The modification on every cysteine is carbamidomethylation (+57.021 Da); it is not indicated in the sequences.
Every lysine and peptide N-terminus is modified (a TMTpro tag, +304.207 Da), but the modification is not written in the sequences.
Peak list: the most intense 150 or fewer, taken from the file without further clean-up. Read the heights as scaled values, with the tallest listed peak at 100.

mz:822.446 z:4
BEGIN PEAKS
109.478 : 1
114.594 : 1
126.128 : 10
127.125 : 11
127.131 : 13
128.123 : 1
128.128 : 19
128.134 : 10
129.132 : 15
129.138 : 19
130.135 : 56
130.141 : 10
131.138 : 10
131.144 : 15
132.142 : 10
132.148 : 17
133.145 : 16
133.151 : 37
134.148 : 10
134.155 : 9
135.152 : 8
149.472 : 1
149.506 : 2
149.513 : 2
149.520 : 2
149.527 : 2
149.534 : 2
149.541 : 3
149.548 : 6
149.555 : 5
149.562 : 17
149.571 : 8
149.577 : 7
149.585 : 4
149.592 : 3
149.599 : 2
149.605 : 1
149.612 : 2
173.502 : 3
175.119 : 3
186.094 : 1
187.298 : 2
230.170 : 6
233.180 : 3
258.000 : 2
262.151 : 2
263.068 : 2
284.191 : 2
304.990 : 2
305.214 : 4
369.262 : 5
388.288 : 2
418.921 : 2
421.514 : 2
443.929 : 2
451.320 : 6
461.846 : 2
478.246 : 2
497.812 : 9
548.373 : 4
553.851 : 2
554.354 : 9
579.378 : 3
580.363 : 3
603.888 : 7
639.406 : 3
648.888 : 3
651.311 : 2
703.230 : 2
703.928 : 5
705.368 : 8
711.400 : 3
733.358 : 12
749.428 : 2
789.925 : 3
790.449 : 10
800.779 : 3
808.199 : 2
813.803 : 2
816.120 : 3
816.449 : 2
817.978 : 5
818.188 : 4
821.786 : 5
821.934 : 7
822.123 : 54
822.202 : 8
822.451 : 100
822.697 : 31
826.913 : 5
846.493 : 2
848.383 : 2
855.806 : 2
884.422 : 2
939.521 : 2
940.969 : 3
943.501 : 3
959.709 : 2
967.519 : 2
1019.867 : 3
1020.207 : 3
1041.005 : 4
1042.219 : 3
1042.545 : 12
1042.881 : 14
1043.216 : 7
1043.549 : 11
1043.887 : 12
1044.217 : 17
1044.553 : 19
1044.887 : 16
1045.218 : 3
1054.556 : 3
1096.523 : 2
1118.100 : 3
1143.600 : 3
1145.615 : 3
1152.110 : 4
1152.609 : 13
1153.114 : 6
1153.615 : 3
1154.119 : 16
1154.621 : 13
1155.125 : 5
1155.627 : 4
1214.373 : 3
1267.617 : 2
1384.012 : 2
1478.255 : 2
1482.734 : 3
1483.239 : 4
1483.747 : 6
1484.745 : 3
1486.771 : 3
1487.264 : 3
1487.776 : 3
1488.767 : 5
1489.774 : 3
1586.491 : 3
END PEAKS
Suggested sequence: KQELVAELDQDEKDQQNTSR
Confidence: high
Not ruled out: none found
Modifications: only the fixed ones
Theoretical neutral mass: 3285.7622 Da
Order not shown by the fragments: Q2-E3, Q10-D11, E12-K13, Q15-T18
Fragment matches: 126.128: reporter; 127.125: reporter; 127.131: reporter; 128.123: reporter; 128.128: reporter; 128.134: reporter; 129.132: reporter; 129.138: reporter; 130.135: reporter; 130.141: reporter; 131.138: reporter; 131.144: reporter; 132.142: reporter; 132.148: reporter; 133.145: reporter; 133.151: reporter; 134.148: reporter; 134.155: reporter; 135.152: reporter; 175.119: y1; 262.151: y2; 305.214: cleaved tag; 369.262: b1^2+; 497.812: b3^2+; 554.354: b4^2+; 603.888: b5^2+; 639.406: b6^2+; 703.928: b7^2+; 705.368: y9^2+; 733.358: y6; 813.803: b13^3+; 817.978: b9^2+; 818.188: precursor-17^4+; 822.451: precursor^4+; 822.697: precursor^4+ isotope; 826.913: y11^2+; 848.383: y7; 884.422: y12^2+; 939.521: b11^2+; 940.969: y13^2+; 1041.005: y15^2+

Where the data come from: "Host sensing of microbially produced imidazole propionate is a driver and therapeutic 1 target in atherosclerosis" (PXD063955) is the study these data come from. Source species: Mus musculus. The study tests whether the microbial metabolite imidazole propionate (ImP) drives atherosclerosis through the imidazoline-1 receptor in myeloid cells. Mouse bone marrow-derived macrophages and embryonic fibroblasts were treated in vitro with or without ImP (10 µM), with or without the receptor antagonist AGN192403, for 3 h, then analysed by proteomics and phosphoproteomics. Enzyme: trypsin. Peptides were fragmented with HCD and the spectra were recorded on Orbitrap Fusion.